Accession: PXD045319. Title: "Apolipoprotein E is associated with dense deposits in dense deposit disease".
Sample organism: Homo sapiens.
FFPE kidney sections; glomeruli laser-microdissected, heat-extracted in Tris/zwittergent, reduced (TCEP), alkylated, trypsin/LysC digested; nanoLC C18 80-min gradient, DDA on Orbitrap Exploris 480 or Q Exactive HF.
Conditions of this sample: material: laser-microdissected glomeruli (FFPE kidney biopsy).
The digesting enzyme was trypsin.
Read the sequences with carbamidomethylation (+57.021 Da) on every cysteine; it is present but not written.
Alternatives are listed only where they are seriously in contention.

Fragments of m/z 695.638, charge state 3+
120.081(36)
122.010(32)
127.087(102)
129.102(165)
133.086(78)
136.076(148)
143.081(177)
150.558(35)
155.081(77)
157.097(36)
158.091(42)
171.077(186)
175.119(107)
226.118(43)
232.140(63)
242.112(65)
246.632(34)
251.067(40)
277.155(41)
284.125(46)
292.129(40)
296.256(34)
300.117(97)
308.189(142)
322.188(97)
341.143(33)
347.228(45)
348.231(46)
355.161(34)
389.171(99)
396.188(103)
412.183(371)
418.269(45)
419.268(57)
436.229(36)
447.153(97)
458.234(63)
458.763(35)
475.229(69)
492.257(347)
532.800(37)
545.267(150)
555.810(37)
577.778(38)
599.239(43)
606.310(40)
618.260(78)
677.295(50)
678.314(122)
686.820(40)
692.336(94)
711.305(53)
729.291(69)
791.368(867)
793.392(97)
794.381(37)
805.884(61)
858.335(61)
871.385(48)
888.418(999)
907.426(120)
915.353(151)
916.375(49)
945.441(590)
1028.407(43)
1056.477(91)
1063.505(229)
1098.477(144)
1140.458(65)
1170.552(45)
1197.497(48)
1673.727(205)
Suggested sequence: GP(ox)P(ox)GAP(ox)GEM(ox)GPQGPP(ox)GEP(ox)GFR - 0.75 / something else - 0.25
Matched peaks:
imm. F: 120.081
int GP-CO: 127.087
a2: 143.081
int GP: 155.081
y1-NH3: 158.091
b2: 171.077
y1: 175.119
int PQ: 226.118
int P(ox)GA: 242.112
y4(2+): 246.632
b3: 284.125
int P(ox)GE: 300.117
y2: 322.188
b4: 341.143
int P(ox)P(ox)GA: 355.161
y7(2+): 396.188
b5: 412.183
int P(ox)GEM(ox): 447.153
y4-NH3: 475.229
y4: 492.257
y6: 678.314
b8: 711.305
y7: 791.368
b9: 858.335
y8-NH3: 871.385
y8: 888.418
b10: 915.353
y9: 945.441
y10-NH3: 1056.477
b12: 1140.458
y11: 1170.552
b13: 1197.497
y16: 1673.727